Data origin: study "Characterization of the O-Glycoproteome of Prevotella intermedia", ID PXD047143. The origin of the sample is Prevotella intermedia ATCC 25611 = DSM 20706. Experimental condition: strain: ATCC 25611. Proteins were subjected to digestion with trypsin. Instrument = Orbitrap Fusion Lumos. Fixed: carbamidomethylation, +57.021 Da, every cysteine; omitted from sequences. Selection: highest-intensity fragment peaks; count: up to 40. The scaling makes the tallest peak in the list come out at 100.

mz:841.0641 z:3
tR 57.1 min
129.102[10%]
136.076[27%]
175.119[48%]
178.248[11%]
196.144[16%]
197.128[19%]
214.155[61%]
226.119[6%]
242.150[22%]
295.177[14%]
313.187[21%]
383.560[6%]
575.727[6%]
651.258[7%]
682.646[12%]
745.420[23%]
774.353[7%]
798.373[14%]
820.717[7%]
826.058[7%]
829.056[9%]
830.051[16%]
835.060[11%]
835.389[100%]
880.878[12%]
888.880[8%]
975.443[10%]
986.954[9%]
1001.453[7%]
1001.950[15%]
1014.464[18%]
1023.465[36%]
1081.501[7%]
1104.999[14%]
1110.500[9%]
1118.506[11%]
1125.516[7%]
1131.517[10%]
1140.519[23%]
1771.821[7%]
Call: QIAYPQQSVYNMLSDLTNIER plus a potassium ion in place of a proton (+37.956 Da), site not determined
Chance of being right: 0.40
Close rivals: something unlisted (confidence 0.60)
Assigned peaks:
imm Y: 136.076
y1: 175.119
a2: 214.155
PQ internal: 226.119
b2: 242.150
b3-H2O: 295.177
b3: 313.187
y6: 745.420
y20^3+: 798.373
precursor-H2O^3+: 835.060
precursor-NH3^3+: 835.389
y17-H2O^2+: 1014.464
y17^2+: 1023.465
y9-NH3: 1081.501
y18^2+: 1104.999
y19-H2O^2+: 1131.517
y19^2+: 1140.519